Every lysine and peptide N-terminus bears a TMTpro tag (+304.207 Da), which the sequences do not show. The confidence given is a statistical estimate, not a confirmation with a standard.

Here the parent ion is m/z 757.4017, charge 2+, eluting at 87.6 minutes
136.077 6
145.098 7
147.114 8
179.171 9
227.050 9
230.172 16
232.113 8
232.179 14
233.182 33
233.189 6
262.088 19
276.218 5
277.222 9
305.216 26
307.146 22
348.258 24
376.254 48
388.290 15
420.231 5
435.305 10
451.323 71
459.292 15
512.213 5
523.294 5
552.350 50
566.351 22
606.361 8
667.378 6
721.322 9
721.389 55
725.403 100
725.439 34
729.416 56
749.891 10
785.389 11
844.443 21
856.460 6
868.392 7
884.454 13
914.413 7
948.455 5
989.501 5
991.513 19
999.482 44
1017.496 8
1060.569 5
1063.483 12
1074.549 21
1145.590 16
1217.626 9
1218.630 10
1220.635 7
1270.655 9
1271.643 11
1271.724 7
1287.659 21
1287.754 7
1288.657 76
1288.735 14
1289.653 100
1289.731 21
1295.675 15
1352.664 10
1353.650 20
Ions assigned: 451.323 = y1, 566.351 = y2, 729.416 = y3, 844.443 = y4, 991.513 = y5, 376.254 = b1, 523.294 = b2, 785.389 = b4, 948.455 = b5, 1063.483 = b6, 1074.549 = y6-CH4SO, 459.292 = b2-CH4SO, 606.361 = b3-CH4SO, 721.389 = b4-CH4SO, 884.454 = b5-CH4SO, 999.482 = b6-CH4SO, 348.258 = a1, 725.403 = precursor-CH4SO^2, 136.077 = Imm-Y, 305.216 = whole tag
Candidate sequences: {"AM(ox)FDYDK": 0.99}
PTMs: oxidation on M2
Elemental formula: C56[13C]14H106N10[15N]4O20S
Calculated mass: 1512.7780 Da
Error: +7.2 ppm
Intensity explained: 45%
Bond coverage: 6 of 6
From protein: Disks large homolog 2 (Dlg2, Q91XM9)
Position in protein: 543-549
Measured neutral mass: 1512.789 Da
Order not shown by the fragments: none

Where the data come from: The sample was obtained from Mus musculus. Sample conditions: run type: fraction series; material: hippocampus; fraction: 1. Protein cleavage by trypsin. Tandem mass spectra were obtained on Orbitrap Exploris 480 by means of HCD fragmentation.